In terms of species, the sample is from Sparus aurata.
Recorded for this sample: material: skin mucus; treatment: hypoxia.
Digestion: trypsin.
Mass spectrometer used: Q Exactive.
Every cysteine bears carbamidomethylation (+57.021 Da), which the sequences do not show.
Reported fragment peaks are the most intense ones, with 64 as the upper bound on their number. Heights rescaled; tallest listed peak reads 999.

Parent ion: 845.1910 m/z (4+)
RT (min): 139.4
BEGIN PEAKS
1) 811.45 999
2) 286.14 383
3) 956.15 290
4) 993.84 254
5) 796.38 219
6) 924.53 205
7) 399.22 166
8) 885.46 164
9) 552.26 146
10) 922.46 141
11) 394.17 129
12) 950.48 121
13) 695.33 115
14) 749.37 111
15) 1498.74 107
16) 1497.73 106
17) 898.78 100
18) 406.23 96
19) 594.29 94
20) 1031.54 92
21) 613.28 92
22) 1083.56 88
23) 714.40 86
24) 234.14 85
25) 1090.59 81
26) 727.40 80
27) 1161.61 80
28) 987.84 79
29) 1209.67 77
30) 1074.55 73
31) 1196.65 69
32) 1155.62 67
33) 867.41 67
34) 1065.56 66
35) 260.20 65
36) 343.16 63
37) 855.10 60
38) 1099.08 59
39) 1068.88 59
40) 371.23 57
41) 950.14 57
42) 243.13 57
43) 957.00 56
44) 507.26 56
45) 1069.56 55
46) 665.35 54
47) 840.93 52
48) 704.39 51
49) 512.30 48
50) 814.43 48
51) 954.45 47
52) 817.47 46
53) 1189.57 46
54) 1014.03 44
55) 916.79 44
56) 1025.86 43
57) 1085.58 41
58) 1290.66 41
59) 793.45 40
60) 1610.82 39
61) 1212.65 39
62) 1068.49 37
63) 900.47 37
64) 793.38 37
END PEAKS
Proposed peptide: GVEILTAMSRPVQLSDRETLLNSATTSLCSK - 99%
Modified residues: only the fixed ones; Precursor error: +0.5 ppm; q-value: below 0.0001; Protein match: T-complex protein 1 subunit delta (CCT4, A0A671TEU4); Species: Sparus aurata
Annotation:
286.14,b3
956.15,y26³⁺
993.84,y27³⁺
796.38,y7
399.22,b4
922.46,y25³⁺
394.17,y3
695.33,y6
898.78,y24³⁺
594.29,y5
1031.54,y28³⁺
234.14,y2
1074.55,y29³⁺
1155.62,b11
867.41,y8
855.10,y23³⁺
1099.08,b20²⁺
371.23,a4
243.13,int(EI)
507.26,y4
840.93,y15²⁺
512.30,b5
954.45,y9
1212.65,b22²⁺
1068.49,y10